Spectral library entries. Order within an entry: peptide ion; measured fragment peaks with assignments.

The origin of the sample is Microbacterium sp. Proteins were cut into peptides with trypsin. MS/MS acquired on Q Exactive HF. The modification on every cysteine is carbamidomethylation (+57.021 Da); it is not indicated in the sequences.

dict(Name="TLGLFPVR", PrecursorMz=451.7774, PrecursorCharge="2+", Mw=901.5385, peak_list={70.066: (11, "immonium P"), 72.082: (39, "immonium V"), 74.061: (5, "a1"), 84.045: 3, 86.097: (70, "immonium L/I"), 101.072: 11, 107.575: 3, 110.072: 3, 120.081: (20, "immonium F"), 130.066: 3, 143.118: 3, 175.120: (16, "y1"), 185.165: 11, 187.145: (100, "a2"), 214.157: 3, 215.140: (12, "b2"), 272.158: (4, "b3"), 354.211: (4, "y3-NH3"), 371.240: (13, "y3"), 418.239: 4, 518.307: (6, "y4"), 688.417: (47, "y6")})
Estimated confidence: 99%

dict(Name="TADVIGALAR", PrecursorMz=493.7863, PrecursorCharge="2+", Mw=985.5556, peak_list={70.066: 25, 72.081: (100, "immonium V"), 74.061: (8, "a1"), 84.045: 7, 84.081: 9, 86.097: (69, "immonium L/I"), 101.072: 7, 110.071: 7, 120.081: 7, 129.103: 34, 136.076: 34, 143.118: 9, 145.097: (65, "a2"), 159.113: 7, 173.092: (36, "b2"), 175.120: (32, "y1"), 187.108: 21, 201.124: 7, 214.538: 7, 288.119: (50, "b3"), 359.192: 11, 487.302: (46, "y5"), 600.384: (49, "y6"), 699.451: (11, "y7"), 814.483: (40, "y8"), 892.501: 8})
Estimated confidence: 99%